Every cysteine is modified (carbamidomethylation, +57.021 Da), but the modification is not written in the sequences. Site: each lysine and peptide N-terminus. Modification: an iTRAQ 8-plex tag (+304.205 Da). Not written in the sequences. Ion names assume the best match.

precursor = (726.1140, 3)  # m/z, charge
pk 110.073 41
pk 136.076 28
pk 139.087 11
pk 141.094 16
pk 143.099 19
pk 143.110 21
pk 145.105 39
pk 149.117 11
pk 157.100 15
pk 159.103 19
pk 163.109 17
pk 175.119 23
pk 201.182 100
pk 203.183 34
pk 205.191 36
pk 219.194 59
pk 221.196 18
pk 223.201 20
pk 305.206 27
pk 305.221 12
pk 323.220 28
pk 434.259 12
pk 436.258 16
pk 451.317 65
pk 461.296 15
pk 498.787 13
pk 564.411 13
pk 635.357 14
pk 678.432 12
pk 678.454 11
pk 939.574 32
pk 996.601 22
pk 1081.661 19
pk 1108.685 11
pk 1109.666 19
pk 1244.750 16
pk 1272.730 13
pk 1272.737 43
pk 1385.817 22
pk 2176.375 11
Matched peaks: 451.317 is y1, 1272.737 is b6, 939.574 is b3, 136.076 is Imm-Y, 996.601 is b4, 1385.817 is b7, 1109.666 is b5, 1244.750 is a6, 564.411 is y2, 678.454 is y3
Peptide call: KSDGIYIINLK, probability 0.90
Error: -8.9 ppm | Share of listed intensity explained: 28% | Cleavages seen: 8 of 10 | Neutral mass: 2175.320 Da

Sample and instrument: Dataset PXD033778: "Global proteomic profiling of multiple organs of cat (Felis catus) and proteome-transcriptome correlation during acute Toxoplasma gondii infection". The specimen is from Felis catus. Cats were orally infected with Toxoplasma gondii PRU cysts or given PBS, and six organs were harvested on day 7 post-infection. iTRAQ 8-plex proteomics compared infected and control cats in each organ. Sample details: time: 7 days post-infection. Protein cleavage by trypsin. The mass spectrometer used for acquisition was TripleTOF 5600.